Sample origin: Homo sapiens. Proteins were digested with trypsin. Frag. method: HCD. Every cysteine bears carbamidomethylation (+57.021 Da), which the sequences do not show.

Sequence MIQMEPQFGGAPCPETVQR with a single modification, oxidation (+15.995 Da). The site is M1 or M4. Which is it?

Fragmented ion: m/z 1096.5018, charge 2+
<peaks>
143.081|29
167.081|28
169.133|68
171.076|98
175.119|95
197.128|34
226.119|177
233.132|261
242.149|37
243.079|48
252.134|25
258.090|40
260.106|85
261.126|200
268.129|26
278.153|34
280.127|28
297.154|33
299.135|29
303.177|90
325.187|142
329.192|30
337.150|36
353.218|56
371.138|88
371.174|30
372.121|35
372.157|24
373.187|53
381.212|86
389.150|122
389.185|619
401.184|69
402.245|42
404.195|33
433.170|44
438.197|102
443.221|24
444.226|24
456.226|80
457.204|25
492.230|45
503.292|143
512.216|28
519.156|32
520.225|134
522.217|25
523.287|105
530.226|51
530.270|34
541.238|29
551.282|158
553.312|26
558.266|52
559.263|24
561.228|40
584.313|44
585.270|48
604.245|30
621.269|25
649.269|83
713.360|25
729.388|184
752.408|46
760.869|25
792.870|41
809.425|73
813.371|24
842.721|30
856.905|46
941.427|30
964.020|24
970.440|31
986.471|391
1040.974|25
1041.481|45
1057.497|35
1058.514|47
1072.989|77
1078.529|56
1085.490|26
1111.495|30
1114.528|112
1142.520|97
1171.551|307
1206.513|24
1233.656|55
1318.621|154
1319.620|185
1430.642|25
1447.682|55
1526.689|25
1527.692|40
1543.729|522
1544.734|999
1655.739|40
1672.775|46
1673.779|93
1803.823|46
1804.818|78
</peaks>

The modification is on M1: M[Oxidation]IQMEPQFGGAPCPETVQR. ion(s): b2 at 261.126, b3 at 389.185 and y16 at 1803.823 | fits: M1 | does not fit: M4.

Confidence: near certain, 99%
Fragment annotation: b3 (389.185); y14 (1543.729); y8 (986.471); y11 (1171.551); a2 (233.132); b2 (261.126); y12+i (1319.620); y6 (729.388); int(PQ) (226.119); y12 (1318.621); y4 (503.292); b3-CH4SO (325.187); b4 (520.225); int(QME) (389.150); y10 (1114.528); y1 (175.119); y2 (303.177); int(QME-H2O) (371.138); int(QM) (260.106); b5 (649.269); b4-CH4SO (456.226); y16+i (1804.818); int(IQM) (373.187); int(PQFGGA) (558.266); b5-CH4SO (585.270); y15 (1672.775); y16 (1803.823); a4 (492.230); y3 (402.245); y15-NH3 (1655.739); int(PC) (258.090); int(IQ) (242.149); b2-CH4SO (197.128); b3-H2O (371.174); a5 (621.269); b3-NH3 (372.157)